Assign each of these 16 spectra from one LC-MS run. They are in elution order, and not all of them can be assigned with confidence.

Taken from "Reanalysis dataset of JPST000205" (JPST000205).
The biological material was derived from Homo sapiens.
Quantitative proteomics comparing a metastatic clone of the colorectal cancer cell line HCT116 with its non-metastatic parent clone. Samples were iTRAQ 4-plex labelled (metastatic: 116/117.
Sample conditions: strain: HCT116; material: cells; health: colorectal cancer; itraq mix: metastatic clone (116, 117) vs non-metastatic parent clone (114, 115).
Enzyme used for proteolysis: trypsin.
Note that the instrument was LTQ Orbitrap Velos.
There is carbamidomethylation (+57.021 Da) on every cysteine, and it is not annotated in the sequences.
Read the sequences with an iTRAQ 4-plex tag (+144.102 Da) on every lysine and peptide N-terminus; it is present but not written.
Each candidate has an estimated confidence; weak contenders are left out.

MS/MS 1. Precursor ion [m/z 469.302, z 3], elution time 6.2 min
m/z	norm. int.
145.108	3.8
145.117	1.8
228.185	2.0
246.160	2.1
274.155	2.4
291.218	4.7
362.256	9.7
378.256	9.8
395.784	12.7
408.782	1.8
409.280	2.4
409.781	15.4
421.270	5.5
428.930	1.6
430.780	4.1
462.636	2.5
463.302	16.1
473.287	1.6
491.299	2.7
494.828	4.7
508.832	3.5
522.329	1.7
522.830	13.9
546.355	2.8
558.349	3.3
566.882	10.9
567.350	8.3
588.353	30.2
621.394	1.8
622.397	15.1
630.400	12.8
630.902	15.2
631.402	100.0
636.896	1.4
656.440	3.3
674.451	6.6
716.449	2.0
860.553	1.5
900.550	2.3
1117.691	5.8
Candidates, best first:
  EKKPEAK (prob. 99%)
Modifications: only the fixed ones
Fragment matches: 246.160 a1 | 274.155 b1 | 291.218 y1 | 362.256 y2 | 378.256 y6^3 | 409.781 b3^2 | 430.780 y5^2 | 463.302 prec-18^3 | 473.287 y3-18 | 491.299 y3 | 522.830 b5^2 | 546.355 b2 | 558.349 b6^2 | 566.882 y6^2 | 588.353 y4 | 860.553 y5

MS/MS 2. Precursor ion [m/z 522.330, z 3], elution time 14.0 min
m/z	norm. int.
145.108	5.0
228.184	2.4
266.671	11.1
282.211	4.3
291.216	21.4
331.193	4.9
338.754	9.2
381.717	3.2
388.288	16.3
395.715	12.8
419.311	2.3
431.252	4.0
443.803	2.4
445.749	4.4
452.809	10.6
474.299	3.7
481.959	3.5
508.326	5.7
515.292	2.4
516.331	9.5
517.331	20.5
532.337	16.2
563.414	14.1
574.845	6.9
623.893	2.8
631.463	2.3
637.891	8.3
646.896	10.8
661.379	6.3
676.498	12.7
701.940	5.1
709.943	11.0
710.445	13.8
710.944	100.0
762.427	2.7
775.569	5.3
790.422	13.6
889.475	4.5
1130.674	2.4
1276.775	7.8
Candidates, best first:
  KDEEVLKK (prob. 99%)
Modifications: only the fixed ones
Fragment matches: 145.108 intact tag | 266.671 b2^2 | 282.211 y2^2 | 291.216 y1 | 331.193 b3^2 | 338.754 y3^2 | 388.288 y4^2 | 395.715 b4^2 | 443.803 y5-18^2 | 452.809 y5^2 | 508.326 y6-18^2 | 516.331 prec-18^3 | 517.331 y6^2 | 532.337 b2 | 563.414 y2 | 574.845 y7^2 | 637.891 b7^2 | 661.379 b3 | 676.498 y3 | 762.427 a4 | 775.569 y4 | 790.422 b4 | 1130.674 y7-18

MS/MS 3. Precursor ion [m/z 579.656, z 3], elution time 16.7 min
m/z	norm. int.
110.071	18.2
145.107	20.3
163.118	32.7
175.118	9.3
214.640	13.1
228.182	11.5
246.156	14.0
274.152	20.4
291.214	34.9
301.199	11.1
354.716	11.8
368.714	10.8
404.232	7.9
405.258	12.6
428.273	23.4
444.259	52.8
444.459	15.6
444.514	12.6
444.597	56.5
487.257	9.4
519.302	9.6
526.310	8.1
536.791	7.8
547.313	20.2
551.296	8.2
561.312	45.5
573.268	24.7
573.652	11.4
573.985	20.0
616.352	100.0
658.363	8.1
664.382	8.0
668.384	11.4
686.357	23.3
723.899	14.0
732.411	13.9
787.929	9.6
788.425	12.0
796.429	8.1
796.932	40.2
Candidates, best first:
  EQGNIYKPNNK (prob. 99%)
Modifications: only the fixed ones
Fragment matches: 246.156 a1 | 274.152 b1 | 291.214 y1 | 405.258 y2 | 519.302 y3 | 526.310 y6^2 | 561.312 b7^2 | 573.268 b4 | 573.652 prec-18^3 | 573.985 prec-17^3 | 616.352 y4 | 658.363 a5 | 668.384 y9^2 | 686.357 b5 | 723.899 y10-17^2 | 732.411 y10^2

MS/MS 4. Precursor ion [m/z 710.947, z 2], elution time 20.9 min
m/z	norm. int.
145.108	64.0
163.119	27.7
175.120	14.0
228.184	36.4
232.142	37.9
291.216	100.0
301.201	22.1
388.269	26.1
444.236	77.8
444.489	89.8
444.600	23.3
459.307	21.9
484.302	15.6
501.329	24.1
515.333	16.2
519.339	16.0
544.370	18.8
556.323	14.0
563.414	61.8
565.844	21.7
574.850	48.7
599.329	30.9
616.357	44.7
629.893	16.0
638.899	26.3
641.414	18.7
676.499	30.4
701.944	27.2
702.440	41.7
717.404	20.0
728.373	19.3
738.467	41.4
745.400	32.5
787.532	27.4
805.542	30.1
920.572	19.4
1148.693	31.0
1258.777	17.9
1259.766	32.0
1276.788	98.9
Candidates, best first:
  SIRDEIKK (prob. 99%)
Modifications: only the fixed ones
Fragment matches: 145.108 intact tag | 232.142 b1 | 291.216 y1 | 484.302 b3-17 | 501.329 b3 | 515.333 EIK internal | 563.414 y2 | 565.844 b7^2 | 599.329 b4-17 | 616.357 b4 | 676.499 y3 | 701.944 prec-18^2 | 702.440 prec-17^2 | 717.404 a5 | 728.373 b5-17 | 745.400 b5 | 787.532 y4-18 | 805.542 y4 | 920.572 y5

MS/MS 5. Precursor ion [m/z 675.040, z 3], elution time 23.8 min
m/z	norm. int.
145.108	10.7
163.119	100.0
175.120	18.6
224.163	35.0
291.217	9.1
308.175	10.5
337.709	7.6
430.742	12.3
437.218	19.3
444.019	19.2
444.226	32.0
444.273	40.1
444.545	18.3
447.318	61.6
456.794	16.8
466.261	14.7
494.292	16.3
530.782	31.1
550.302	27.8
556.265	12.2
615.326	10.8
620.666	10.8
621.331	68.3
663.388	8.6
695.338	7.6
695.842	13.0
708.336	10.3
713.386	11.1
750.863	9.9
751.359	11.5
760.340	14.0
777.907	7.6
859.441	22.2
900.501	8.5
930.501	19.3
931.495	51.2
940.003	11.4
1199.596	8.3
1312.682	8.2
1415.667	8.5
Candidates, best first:
  KGYEDDDYVSKK (prob. 55%)
  DTSTGHKNKEFVAR picked at isotope +1 (prob. 5%)
Fragment matches for the first candidate: 145.108 intact tag | 291.217 y1 | 456.794 y5^2 | 556.265 b7^2

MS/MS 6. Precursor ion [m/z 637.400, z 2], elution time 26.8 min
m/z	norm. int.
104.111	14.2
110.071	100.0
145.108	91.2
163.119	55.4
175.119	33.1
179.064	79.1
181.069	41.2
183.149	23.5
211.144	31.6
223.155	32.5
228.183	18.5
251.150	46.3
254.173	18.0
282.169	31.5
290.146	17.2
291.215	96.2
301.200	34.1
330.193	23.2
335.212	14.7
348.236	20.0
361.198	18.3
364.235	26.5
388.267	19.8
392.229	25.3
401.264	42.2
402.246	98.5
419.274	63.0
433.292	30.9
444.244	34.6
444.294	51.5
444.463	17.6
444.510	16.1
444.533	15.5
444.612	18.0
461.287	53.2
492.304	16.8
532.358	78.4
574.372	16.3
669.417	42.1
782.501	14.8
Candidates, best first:
  HPLLHIQK (prob. 99%)
Modifications: only the fixed ones
Fragment matches: 110.071 imm H | 254.173 a1 | 282.169 b1 | 291.215 y1 | 335.212 y4^2 | 364.235 LLH internal | 401.264 y2-18 | 402.246 y2-17 | 419.274 y2 | 461.287 PLLH internal | 492.304 b3 | 532.358 y3 | 574.372 PLLHI internal | 669.417 y4 | 782.501 y5

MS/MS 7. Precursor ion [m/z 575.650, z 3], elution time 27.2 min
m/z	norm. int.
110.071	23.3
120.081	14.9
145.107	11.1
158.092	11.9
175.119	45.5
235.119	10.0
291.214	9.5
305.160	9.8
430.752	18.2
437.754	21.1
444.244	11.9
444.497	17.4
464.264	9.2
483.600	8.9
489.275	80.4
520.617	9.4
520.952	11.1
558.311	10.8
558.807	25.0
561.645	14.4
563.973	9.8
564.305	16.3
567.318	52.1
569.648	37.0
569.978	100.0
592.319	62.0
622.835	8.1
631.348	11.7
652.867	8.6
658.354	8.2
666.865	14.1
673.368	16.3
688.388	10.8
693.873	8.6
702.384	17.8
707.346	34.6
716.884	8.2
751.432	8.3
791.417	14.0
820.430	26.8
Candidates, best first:
  DRRPVHLDQAAFR (prob. 99%)
Modifications: only the fixed ones
Fragment matches: 110.071 imm H | 120.081 imm F | 158.092 y1-17 | 175.119 y1 | 305.160 y2-17 | 464.264 y4 | 489.275 y12^3 | 558.311 b8-18^2 | 558.807 b8-17^2 | 567.318 b8^2 | 569.648 prec-18^3 | 569.978 prec-17^3 | 592.319 y5 | 622.835 b9-17^2 | 631.348 b9^2 | 658.354 b10-17^2 | 666.865 b10^2 | 693.873 b11-17^2 | 702.384 b11^2 | 707.346 y6 | 751.432 b5-17 | 820.430 y7

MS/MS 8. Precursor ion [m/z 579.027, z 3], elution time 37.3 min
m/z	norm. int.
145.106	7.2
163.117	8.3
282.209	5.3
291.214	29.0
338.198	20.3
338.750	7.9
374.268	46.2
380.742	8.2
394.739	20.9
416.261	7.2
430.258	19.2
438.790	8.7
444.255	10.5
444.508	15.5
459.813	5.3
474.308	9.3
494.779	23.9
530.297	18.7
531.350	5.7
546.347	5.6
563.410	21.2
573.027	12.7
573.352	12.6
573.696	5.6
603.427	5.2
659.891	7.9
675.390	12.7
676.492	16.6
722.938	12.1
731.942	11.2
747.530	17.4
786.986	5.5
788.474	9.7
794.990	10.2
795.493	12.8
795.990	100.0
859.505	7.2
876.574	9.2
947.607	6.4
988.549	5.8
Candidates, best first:
  KEELAEALKK (prob. 99%)
Modifications: only the fixed ones
Fragment matches: 282.209 y2^2 | 291.214 y1 | 338.198 b3^2 | 338.750 y3^2 | 374.268 y4^2 | 394.739 b4^2 | 430.258 b5^2 | 438.790 y5^2 | 474.308 y6^2 | 494.779 b6^2 | 530.297 b7^2 | 546.347 b2 | 563.410 y2 | 573.027 prec-18^3 | 573.352 prec-17^3 | 659.891 y9^2 | 675.390 b3 | 676.492 y3 | 722.938 b9^2 | 747.530 y4 | 788.474 b4 | 859.505 b5 | 876.574 y5 | 947.607 y6 | 988.549 b6

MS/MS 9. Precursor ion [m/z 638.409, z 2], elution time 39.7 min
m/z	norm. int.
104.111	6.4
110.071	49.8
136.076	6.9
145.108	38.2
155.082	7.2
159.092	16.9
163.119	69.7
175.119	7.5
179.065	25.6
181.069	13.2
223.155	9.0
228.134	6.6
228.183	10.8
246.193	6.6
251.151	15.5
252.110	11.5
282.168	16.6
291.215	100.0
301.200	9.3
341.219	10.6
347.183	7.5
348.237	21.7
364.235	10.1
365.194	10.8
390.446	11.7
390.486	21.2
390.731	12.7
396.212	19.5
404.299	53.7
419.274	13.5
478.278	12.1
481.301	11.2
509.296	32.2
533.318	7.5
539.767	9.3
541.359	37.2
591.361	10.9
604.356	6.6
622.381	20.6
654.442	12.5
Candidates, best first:
  HNLLLHLK (prob. 99%)
Modifications: only the fixed ones
Fragment matches: 110.071 imm H | 145.108 intact tag | 223.155 LH-28 internal | 228.134 NL internal | 251.151 LH internal | 282.168 b1 | 291.215 y1 | 341.219 NLL internal | 364.235 LLH internal | 396.212 b2 | 404.299 y2 | 481.301 a3 | 509.296 b3 | 541.359 y3 | 622.381 b4 | 654.442 y4

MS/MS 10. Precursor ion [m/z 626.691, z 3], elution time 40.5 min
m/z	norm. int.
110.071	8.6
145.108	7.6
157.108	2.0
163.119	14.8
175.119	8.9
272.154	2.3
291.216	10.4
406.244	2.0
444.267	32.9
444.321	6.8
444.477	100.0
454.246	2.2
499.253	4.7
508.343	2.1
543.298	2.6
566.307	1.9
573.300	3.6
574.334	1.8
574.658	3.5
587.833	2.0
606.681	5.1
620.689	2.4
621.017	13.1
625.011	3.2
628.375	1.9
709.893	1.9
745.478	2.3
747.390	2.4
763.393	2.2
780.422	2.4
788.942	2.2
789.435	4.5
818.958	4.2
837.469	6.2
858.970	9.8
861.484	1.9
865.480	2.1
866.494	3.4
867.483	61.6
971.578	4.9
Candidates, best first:
  PAYFQRPENALKR (prob. 90%)
Modifications: only the fixed ones
Fragment matches: 145.108 intact tag | 157.108 y1-18 | 175.119 y1 | 454.246 b6^2 | 620.689 prec-18^3 | 621.017 prec-17^3 | 628.375 y9^2 | 745.478 y5 | 818.958 y12^2 | 971.578 y7

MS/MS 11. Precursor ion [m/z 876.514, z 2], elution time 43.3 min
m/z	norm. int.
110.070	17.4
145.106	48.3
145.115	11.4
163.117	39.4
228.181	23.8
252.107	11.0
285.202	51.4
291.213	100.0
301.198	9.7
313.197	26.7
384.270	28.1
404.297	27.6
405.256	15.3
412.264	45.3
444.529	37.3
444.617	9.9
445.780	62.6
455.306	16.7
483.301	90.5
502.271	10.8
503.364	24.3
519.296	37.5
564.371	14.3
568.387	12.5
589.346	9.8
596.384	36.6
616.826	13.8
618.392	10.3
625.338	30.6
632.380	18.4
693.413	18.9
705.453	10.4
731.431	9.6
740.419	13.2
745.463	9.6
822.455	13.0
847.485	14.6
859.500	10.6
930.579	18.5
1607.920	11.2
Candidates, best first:
  FKEEGVRDVLK (prob. 90%)
Modifications: only the fixed ones
Fragment matches: 291.213 y1 | 313.197 GVR internal | 404.297 y2 | 503.364 y3 | 564.371 b2 | 616.826 b8-17^2 | 618.392 y4 | 625.338 b8^2 | 693.413 b3 | 822.455 b4 | 930.579 y7

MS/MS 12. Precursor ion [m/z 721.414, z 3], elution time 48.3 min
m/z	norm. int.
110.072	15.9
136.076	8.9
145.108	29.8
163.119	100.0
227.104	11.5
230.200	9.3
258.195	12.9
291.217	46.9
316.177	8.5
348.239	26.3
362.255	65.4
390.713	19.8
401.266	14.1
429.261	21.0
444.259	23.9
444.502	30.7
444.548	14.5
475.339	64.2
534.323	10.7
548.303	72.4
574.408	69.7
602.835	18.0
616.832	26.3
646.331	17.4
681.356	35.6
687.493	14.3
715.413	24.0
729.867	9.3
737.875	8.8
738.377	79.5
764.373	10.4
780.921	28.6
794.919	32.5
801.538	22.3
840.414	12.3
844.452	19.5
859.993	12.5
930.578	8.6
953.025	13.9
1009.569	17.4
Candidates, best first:
  LGETYKDHENIVIAK (prob. 99%)
Modifications: only the fixed ones
Fragment matches: 110.072 imm H | 136.076 imm Y | 230.200 a1 | 258.195 b1 | 291.217 y1 | 362.255 y2 | 444.259 b3 | 475.339 y3 | 534.323 y8^2 | 548.303 b7^2 | 574.408 y4 | 616.832 b8^2 | 681.356 b9^2 | 687.493 y5 | 715.413 prec-18^3 | 729.867 b10-17^2 | 738.377 b10^2 | 794.919 b11^2 | 801.538 y6 | 844.452 b12^2 | 859.993 y12^2 | 930.578 y7 | 953.025 y14^2

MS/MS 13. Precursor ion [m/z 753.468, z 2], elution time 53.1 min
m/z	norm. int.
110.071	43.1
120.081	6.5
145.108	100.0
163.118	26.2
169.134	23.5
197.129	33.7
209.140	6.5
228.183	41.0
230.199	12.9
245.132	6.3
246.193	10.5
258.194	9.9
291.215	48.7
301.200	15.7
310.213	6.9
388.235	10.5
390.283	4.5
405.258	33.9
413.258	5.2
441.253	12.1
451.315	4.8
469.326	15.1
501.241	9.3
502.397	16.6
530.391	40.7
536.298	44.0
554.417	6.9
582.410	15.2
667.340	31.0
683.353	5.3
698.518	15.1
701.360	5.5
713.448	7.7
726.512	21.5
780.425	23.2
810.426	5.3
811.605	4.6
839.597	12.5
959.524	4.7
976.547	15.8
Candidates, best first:
  IKPVLMMNK (prob. 99%)
Modifications: only the fixed ones
Fragment matches: 145.108 intact tag | 169.134 PV-28 internal | 197.129 PV internal | 230.199 a1 | 245.132 LM internal | 258.194 b1 | 291.215 y1 | 310.213 PVL internal | 388.235 y2-17 | 405.258 y2 | 441.253 PVLM internal | 469.326 KPV internal | 502.397 a2 | 530.391 b2 | 536.298 y3 | 582.410 KPVL internal | 667.340 y4 | 698.518 a4 | 726.512 b4 | 780.425 y5 | 811.605 a5 | 839.597 b5 | 959.524 y7-17 | 976.547 y7

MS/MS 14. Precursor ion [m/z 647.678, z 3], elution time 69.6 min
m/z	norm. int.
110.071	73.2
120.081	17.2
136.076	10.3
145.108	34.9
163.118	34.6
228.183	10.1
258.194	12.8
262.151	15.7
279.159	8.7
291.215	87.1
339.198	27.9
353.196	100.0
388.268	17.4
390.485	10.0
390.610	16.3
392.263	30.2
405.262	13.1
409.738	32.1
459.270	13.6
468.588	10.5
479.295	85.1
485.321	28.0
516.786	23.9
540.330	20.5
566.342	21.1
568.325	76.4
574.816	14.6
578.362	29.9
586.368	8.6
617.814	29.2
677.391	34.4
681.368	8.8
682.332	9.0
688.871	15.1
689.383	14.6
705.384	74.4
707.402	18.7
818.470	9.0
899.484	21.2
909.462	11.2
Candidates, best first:
  LFYHIVDSDEVSTK (prob. 99%)
Modifications: only the fixed ones
Fragment matches: 110.071 imm H | 120.081 imm F | 136.076 imm Y | 145.108 intact tag | 258.194 b1 | 291.215 y1 | 353.196 b4^2 | 392.263 y2 | 405.262 b2 | 409.738 b5^2 | 459.270 b6^2 | 479.295 y3 | 516.786 b7^2 | 540.330 a3 | 568.325 b3 | 578.362 y4 | 617.814 b9^2 | 677.391 a4 | 682.332 b10^2 | 705.384 b4 | 707.402 y5 | 818.470 b5 | 909.462 y7

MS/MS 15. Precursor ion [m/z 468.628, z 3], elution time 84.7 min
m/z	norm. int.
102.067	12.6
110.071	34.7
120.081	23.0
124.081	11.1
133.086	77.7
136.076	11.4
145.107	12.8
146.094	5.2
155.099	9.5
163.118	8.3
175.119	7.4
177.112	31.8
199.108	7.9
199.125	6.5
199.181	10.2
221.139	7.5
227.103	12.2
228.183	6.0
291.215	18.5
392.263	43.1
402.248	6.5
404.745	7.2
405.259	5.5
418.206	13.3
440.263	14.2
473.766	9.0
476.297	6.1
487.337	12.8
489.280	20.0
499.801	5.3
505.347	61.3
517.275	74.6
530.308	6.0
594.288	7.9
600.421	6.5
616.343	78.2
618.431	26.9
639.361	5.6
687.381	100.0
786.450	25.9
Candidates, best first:
  SEGVVAVLLTK (prob. 99%)
Modifications: only the fixed ones
Fragment matches: 291.215 y1 | 392.263 y2 | 418.206 b3 | 487.337 y3-18 | 489.280 a4 | 505.347 y3 | 517.275 b4 | 600.421 y4-18 | 616.343 b5 | 618.431 y4 | 687.381 b6 | 786.450 b7

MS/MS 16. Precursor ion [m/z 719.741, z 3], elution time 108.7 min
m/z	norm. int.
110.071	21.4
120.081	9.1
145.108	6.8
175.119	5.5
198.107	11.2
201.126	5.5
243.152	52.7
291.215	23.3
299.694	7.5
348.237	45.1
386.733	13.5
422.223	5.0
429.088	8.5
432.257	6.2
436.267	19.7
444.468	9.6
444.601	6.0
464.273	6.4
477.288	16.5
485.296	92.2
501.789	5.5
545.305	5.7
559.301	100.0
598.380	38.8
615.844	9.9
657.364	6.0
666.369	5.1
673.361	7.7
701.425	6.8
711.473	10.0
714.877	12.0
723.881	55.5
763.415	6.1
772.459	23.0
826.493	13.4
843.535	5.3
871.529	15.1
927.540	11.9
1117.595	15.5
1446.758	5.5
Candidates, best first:
  RPFGVAVMDITDIIHGK (prob. 99%)
Modifications: only the fixed ones
Fragment matches: 110.071 imm H | 120.081 imm F | 145.108 intact tag | 243.152 y3^2 | 291.215 y1 | 299.694 y4^2 | 348.237 y2 | 386.733 b6^2 | 436.267 b7^2 | 464.273 y7^2 | 485.296 y3 | 501.789 b8^2 | 559.301 b9^2 | 598.380 y4 | 615.844 b10^2 | 657.364 b11-18^2 | 666.369 b11^2 | 701.425 b5 | 714.877 b12-18^2 | 723.881 b12^2 | 772.459 b6 | 826.493 y6 | 843.535 a7 | 871.529 b7 | 927.540 y7 | 1117.595 b9 | 1446.758 b12